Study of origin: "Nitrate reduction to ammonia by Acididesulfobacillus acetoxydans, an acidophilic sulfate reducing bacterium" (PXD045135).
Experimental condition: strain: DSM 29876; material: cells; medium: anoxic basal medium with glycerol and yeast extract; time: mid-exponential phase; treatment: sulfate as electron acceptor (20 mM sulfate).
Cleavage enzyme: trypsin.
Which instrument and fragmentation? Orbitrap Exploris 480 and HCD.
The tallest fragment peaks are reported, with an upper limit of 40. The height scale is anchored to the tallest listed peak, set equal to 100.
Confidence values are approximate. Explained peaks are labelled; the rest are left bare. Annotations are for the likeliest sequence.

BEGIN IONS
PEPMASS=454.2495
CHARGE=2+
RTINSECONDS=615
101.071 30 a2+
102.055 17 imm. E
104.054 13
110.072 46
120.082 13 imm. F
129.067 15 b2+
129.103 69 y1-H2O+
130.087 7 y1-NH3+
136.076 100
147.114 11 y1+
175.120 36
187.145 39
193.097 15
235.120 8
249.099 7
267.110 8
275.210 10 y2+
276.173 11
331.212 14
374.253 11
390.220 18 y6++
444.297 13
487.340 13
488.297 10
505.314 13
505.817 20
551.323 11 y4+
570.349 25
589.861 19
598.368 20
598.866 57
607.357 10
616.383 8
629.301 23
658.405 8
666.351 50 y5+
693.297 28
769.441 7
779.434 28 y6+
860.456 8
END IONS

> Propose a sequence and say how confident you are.
GAIDEFKK (confidence 0.99)